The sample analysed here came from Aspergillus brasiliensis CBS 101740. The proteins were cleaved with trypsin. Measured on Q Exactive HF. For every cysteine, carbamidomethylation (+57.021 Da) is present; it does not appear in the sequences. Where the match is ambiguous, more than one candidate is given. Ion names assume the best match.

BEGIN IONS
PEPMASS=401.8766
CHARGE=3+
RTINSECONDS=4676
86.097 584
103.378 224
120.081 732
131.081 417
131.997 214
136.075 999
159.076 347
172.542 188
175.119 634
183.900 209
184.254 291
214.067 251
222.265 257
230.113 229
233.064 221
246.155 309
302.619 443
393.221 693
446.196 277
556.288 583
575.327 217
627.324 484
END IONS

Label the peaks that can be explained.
{"136.075": "immonium Y", "120.081": "immonium F", "393.221": "y3", "175.119": "y1", "86.097": "immonium L/I", "556.288": "y4", "627.324": "y5", "131.081": "a2", "159.076": "b2", "246.155": "y2", "446.196": "b5-H2O", "230.113": "b3"}

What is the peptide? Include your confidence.
SAASFLAYFAR (0.99)

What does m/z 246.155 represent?
m/z 246.155 is assigned as y2, that is, the last 2 residues (AR), charge 1+.

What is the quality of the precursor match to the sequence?
The m/z should be 401.8767 in theory, so the error is -0.4 ppm.

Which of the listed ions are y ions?
y1, y2, y3, y4 and y5.

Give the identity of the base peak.
The annotation at m/z 136.075 is immonium Y, which stands for the immonium ion of tyrosine.